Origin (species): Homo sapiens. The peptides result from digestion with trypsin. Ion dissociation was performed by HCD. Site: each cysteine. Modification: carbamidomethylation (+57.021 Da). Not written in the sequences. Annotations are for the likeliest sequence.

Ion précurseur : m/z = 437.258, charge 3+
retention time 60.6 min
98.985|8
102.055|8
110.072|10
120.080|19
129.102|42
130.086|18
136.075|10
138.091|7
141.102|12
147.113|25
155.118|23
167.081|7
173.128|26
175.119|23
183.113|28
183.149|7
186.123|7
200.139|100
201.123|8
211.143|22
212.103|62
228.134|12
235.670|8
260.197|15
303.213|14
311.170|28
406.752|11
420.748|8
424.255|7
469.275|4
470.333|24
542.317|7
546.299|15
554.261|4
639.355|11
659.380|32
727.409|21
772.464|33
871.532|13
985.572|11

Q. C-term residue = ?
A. Residue: arginine (R).

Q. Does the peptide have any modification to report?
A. Nope.

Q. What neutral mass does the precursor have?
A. From (m/z − 1.00728) × 3 we get 1308.752 Da.

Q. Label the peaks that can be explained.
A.
175.119	y(1) +R
303.213	y(2) +K
546.299	y(4) +NE
659.380	y(5) +I
772.464	y(6) +I
871.532	y(7) +V
985.572	y(8) +N
228.134	b(2) +NL
200.139	a(2)
311.170	PNV internal
424.255	LPNV internal
102.055	immonium E

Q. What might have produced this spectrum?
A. NLPNVIINEKR
Reliability: very high
Also possible: none close

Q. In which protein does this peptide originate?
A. U3 small nucleolar RNA-associated protein 14 homolog A (UTP14A, Q9BVJ6), residues 663 to 673.